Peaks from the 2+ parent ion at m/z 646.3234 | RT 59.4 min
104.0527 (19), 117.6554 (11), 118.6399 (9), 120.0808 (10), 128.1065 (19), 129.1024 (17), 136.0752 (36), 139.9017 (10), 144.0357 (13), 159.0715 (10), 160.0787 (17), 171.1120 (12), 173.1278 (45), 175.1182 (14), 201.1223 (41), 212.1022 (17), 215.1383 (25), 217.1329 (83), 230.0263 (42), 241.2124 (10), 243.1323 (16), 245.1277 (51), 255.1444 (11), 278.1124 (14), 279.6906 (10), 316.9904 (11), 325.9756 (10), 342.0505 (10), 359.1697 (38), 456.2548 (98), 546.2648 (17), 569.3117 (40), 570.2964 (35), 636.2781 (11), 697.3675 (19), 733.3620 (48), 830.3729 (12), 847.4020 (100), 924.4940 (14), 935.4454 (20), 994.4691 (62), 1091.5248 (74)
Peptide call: VTPFNYNPSPR
Confidence in the match: 0.99
Runners-up: none found
Formula: C59H86N16O17; Error: -2.7 ppm; Bonds covered: 7 of 10; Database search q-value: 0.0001; Neutral mass: 1290.632 Da
Annotation:
847.40	y7
456.25	y4
217.13	int. PF-CO
1091.52	y9
994.47	y8
245.13	int. PF
733.36	y6
173.13	a2
201.12	b2
359.17	int. PFN
136.08	immonium Y
570.30	y5
546.26	y9^2
212.10	int. NP
175.12	y1
278.11	int. NY
830.37	y7-NH3
636.28	int. PFNYN
255.14	y2-NH3
120.08	immonium F

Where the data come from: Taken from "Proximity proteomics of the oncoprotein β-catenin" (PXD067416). The sample analysed here came from Homo sapiens. Recorded for this sample: strain: HEK293T; material: cells, streptavidin pull-down of biotinylated proteins; treatment: biotin; dose: 500 µM biotin; time: 0.5 h biotin labelling; medium: DMEM with 10% fetal bovine serum. Proteolysis: trypsin. Mass spectrometer LTQ Orbitrap Velos, fragmentation HCD.